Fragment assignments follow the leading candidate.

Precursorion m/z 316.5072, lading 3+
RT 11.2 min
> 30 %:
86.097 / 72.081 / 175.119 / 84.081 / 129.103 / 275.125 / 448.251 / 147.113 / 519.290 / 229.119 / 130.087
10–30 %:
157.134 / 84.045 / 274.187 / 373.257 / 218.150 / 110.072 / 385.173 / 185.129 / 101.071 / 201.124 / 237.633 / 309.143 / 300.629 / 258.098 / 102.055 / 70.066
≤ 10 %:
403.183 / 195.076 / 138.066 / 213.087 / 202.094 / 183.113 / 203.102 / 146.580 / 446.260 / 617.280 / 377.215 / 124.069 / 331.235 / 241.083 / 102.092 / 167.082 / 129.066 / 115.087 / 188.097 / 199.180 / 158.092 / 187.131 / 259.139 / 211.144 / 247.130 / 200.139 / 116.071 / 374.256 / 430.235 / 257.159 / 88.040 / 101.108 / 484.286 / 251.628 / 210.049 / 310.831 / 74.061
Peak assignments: 147.113 is y1 | 74.061 is y1 2+ | 218.150 is y2 | 331.235 is y3 | 446.260 is y4 | 275.125 is b2 | 138.066 is b2 2+ | 403.183 is b3 | 202.094 is b3 2+ | 251.628 is b4 2+ | 617.280 is b5 | 309.143 is b5 2+ | 129.103 is y1-H2O | 130.087 is y1-NH3 | 200.139 is y2-H2O | 201.124 is y2-NH3 | 385.173 is b3-H2O | 300.629 is b5-NH3 2+ | 247.130 is a2 | 310.831 is precursor-NH3 3+ | 157.134 is LA-CO internal | 185.129 is LA internal | 229.119 is DL internal | 72.081 is immonium V | 84.045 is immonium Q-NH3 | 84.081 is immonium K-NH3 | 86.097 is immonium L/I | 88.040 is immonium D | 101.071 is immonium Q | 101.108 is immonium K | 110.072 is immonium H
Peptide call: HHQVDLAK (prob. 0.99)
Mods: none
Elemental formula: C41H66N14O12
Calculated monoisotopic mass: 946.4985 Da
Precursor mass error: +1.4 ppm
Intensity explained: 65%
Cleavages seen: 6 of 7
Protein match: Aspartate--tRNA ligase, cytoplasmic (dars-1, Q03577)
Location: 474-481
Observed mass: 946.500 Da

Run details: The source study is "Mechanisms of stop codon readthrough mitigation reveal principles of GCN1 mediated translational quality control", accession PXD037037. The study covers Caenorhabditis elegans and Homo sapiens. Proteins were digested with trypsin. The mass spectrometer used was Q Exactive HF, with HCD as the fragmentation method.